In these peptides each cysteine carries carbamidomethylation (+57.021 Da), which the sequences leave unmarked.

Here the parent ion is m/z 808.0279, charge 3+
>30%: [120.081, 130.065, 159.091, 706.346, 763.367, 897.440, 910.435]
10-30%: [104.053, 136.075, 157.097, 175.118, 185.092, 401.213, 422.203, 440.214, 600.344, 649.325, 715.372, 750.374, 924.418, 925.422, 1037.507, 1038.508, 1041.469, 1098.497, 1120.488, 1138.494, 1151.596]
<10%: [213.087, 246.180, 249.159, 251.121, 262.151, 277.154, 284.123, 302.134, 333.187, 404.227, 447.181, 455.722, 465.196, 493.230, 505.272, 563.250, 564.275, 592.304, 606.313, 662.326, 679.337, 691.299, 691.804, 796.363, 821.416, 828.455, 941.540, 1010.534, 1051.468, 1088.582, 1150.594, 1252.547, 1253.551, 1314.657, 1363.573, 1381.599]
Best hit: SPPSAPAAAADDSWGMFGGGSTAASR
Confidence in the match: 0.99
Not ruled out: none close
Elemental formula: C102H152N30O37S
Error: -1.5 ppm
Matched intensity: 57%
Cleavages seen: 19 of 25
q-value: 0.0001
Measured neutral mass: 2421.062 Da
Residues whose order the peaks leave open: S1-P2, P3-A5, P6-A8
Assigned peaks:
- immonium M, 104.053
- immonium F, 120.081
- a2, 157.097
- immonium W, 159.091
- y1, 175.118
- b2, 185.092
- y2, 262.151
- y3, 333.187
- y4, 404.227
- b5-H2O, 422.203
- b5, 440.214
- y10++, 455.722
- y5, 505.272
- y6, 592.304
- y7, 649.325
- b8, 679.337
- y8, 706.346
- b9, 750.374
- y9, 763.367
- b10, 821.416
- y10, 910.435
- y11, 1041.469
- b12, 1051.468
- y12, 1098.497
- b13-H2O, 1120.488
- b13, 1138.494
- b15, 1381.599

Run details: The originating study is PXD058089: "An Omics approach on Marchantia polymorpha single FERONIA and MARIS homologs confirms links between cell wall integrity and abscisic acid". Taxonomy: Marchantia polymorpha. Recorded for this sample: run type: fraction series; material: thallus with rhizoids; pooled conditions: Tak-1, Tak-2, Mpfer-1, Mpmri-1; extract: strong cation exchange fractionation; fraction: SCX fraction 6. Digestion protease: trypsin. Instrument and fragmentation method: Q Exactive Plus, HCD.